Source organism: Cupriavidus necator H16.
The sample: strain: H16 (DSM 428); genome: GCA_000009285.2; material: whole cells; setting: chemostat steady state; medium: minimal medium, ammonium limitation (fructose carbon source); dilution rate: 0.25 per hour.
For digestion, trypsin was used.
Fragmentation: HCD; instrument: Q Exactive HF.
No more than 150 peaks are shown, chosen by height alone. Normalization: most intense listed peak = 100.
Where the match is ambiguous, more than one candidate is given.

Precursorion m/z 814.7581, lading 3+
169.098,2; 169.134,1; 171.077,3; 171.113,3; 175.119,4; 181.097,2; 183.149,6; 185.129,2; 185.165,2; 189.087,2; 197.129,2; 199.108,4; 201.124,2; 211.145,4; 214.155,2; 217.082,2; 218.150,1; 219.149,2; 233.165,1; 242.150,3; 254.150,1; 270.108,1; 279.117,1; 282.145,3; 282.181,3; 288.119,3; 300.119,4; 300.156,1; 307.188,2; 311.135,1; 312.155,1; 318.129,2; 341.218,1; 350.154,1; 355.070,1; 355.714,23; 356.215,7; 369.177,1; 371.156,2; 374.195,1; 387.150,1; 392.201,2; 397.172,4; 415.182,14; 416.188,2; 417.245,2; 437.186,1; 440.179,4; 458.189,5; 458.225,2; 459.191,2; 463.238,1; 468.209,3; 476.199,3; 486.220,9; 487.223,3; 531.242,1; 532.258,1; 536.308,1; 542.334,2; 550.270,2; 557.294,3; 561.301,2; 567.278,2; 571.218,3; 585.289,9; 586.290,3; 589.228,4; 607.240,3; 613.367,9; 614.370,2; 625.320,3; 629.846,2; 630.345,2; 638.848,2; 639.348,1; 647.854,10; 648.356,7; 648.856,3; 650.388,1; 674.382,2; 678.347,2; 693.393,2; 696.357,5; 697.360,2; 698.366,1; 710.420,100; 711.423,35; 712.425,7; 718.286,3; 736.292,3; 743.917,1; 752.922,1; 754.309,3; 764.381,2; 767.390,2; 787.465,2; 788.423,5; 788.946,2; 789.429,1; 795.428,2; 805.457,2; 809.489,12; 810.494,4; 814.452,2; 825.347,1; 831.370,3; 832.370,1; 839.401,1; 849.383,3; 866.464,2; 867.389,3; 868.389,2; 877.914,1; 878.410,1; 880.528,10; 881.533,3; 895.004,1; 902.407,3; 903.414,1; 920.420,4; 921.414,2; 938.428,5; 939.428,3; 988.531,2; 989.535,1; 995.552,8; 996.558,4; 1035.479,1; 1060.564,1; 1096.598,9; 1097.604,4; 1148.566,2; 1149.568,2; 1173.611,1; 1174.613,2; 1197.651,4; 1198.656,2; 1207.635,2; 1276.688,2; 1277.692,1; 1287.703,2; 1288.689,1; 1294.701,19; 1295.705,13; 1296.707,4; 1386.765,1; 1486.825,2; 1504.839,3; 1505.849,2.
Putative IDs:
1) STESAMFLAPIPTTDAVPPVIER, 99%
Modified residues: none
Elemental formula: C109H176N26O35S
Explained intensity: 79%
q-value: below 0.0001
Protein match: Hydrogenase expression/formation protein HoxO (hoxO, P31910)
Precursor neutral mass: 2441.252 Da
Order taken from the database: S1-T2, S4-A5, P19-V20, I21-E22
Assigned peaks:
  175.12 y(1)+
  417.25 y(3)+
  613.37 y(5)+
  307.19 y(5)++
  710.42 y(6)+
  355.71 y(6)++
  809.49 y(7)+
  880.53 y(8)+
  995.55 y(9)+
  1096.60 y(10)+
  1197.65 y(11)+
  1294.70 y(12)+
  647.85 y(12)++
  1504.84 y(14)+
  752.92 y(14)++
  189.09 b(2)+
  318.13 b(3)+
  476.20 b(5)+
  607.24 b(6)+
  754.31 b(7)+
  867.39 b(8)+
  938.43 b(9)+
  1035.48 b(10)+
  1148.57 b(11)+
  693.39 y(6)-NH3+
  1276.69 y(12)-H2O+
  638.85 y(12)-H2O++
  1486.83 y(14)-H2O+
  743.92 y(14)-H2O++
  171.08 b(2)-H2O+
  300.12 b(3)-H2O+
  387.15 b(4)-H2O+
  458.19 b(5)-H2O+
  589.23 b(6)-H2O+
  736.29 b(7)-H2O+
  849.38 b(8)-H2O+
  920.42 b(9)-H2O+
  839.40 a(8)+
  169.10 internal AP
  169.13 internal VP-CO
  171.11 internal AV
  181.10 internal PT-H2O
  183.15 internal PI-CO
  185.13 internal LA
  197.13 internal VP
  199.11 internal PT
  211.15 internal PI
  217.08 internal ES
  270.11 internal ESA-H2O
  279.12 internal MF
  282.15 internal PTT-H2O
  282.18 internal LAP
  288.12 internal ESA
  300.16 internal PTT
  350.15 internal AMF
  392.20 internal MFL
  415.18 internal PTTD
  437.19 internal SAMF
  463.24 internal AMFL
  486.22 internal PTTDA
  536.31 internal PPVIE
  585.29 internal PTTDAV
  625.32 internal PIPTTD
  356.22 y(6)++ isotope
  416.19 internal PTTD isotope
  459.19 b(5)-H2O+ isotope
  487.22 internal PTTDA isotope
  586.29 internal PTTDAV isotope
  614.37 y(5)+ isotope
  639.35 y(12)-H2O++ isotope
  648.36 y(12)++ isotope
  648.86 y(12)++ 2nd isotope
  711.42 y(6)+ isotope
  712.43 y(6)+ 2nd isotope
  810.49 y(7)+ isotope
  868.39 b(8)+ isotope
  881.53 y(8)+ isotope
  939.43 b(9)+ isotope
  996.56 y(9)+ isotope
  1097.60 y(10)+ isotope
  1149.57 b(11)+ isotope
  1198.66 y(11)+ isotope
  1277.69 y(12)-H2O+ isotope
  1295.71 y(12)+ isotope
  1296.71 y(12)+ 2nd isotope
  1505.85 y(14)+ isotope